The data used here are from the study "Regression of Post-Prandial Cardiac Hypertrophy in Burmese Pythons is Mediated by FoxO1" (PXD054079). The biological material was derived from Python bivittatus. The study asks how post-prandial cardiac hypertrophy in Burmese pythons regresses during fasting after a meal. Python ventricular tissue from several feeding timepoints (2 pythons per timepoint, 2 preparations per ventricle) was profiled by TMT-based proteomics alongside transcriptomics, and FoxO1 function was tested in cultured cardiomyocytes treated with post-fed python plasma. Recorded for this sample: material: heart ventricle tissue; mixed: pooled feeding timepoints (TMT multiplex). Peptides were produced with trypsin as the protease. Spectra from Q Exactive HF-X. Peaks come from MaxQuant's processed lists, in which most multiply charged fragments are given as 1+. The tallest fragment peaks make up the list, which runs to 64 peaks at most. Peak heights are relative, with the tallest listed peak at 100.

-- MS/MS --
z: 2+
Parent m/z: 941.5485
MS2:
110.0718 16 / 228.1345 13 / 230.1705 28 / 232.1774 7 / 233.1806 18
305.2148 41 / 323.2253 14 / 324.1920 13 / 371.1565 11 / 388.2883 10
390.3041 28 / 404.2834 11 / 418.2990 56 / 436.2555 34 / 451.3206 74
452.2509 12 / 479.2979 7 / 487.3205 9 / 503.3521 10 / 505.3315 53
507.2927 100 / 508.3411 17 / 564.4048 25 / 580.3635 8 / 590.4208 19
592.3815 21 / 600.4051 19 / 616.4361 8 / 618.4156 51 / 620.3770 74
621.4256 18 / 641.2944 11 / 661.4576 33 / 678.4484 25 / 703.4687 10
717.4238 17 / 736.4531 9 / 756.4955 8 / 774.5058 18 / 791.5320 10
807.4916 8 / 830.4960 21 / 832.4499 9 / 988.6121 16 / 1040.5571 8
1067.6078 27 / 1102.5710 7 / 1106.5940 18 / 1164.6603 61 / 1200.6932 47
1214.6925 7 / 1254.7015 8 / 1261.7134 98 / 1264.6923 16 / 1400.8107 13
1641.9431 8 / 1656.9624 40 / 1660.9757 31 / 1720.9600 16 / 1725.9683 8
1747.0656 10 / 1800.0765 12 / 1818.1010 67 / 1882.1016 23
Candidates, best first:
1. [TMTpro]-ISLPDM[Oxidation]NLNLK[TMTpro], probability 99%
Mods: a TMTpro tag on the N-terminus, oxidation on M6 and a TMTpro tag on K11
Chemical formula: C71[13C]14H146N16[15N]4O24S
Monoisotopic mass: 1881.0891 Da
Precursor mass error: -3.5 ppm
Explained intensity: 37%
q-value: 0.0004
Protein: LOW QUALITY PROTEIN: neuroblast differentiation-associated protein AHNAK-like (LOC103063636, A0A9F5N5L0)
Location: 2850-2860
Neutral mass: 1881.082 Da
Fragment annotation: {"451.32": "y1", "564.40": "y2", "678.45": "y3", "791.53": "y4", "1264.69": "y8", "418.30": "b1", "505.33": "b2", "618.42": "b3", "830.50": "b5", "774.51": "y4-NH3", "988.61": "y6-CH4SO", "1200.69": "y8-CH4SO", "1400.81": "y10-CH4SO", "487.32": "b2-H2O", "600.41": "b3-H2O", "1254.70": "b9-CH4SO", "390.30": "a1", "590.42": "a3", "1882.10": "precursor", "305.21": "whole tag"}